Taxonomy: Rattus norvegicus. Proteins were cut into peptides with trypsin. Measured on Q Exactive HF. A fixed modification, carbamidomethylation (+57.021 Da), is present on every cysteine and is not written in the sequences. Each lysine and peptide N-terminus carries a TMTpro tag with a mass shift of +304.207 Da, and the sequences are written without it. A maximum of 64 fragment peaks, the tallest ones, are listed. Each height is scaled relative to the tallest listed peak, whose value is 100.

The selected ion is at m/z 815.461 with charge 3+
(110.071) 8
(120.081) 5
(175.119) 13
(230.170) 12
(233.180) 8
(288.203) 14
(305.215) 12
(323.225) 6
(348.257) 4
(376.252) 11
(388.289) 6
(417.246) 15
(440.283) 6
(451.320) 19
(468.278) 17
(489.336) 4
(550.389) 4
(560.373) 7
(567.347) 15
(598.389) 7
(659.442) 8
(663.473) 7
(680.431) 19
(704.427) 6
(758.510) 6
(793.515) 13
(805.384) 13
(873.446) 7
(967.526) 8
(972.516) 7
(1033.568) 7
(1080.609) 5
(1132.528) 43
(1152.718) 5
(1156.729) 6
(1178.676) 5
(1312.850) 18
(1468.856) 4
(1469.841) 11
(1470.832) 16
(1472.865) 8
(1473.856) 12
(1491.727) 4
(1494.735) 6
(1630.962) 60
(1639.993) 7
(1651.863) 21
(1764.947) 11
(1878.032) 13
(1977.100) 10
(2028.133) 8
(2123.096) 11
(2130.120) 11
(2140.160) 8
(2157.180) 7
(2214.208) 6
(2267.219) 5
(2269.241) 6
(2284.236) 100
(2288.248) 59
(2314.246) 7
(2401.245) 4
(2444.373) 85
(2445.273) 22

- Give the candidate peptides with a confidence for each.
  YVLISKPTEWSDELR
Estimated probability: 99%
Also possible: none

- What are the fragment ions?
  y1	175.119
y2	288.203
y3	417.246
y6	805.384
y9	1132.528
y11	1651.863
y12	1764.947
y13	1878.032
y14	1977.100
b1	468.278
b2	567.347
b3	680.431
b4	793.515
b6	1312.850
b9	1639.993
b12	2028.133
b13	2157.180
b13-NH3	2140.160
a1	440.283
prec	2444.373
whole tag	305.215

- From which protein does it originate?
  E3 ubiquitin-protein ligase (Ubr2, D5MTH0), residues 483 to 497; the same sequence is also encoded elsewhere (other genes: 1).

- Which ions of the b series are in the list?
  b1, b2, b3, b4, b6, b9, b12 and b13.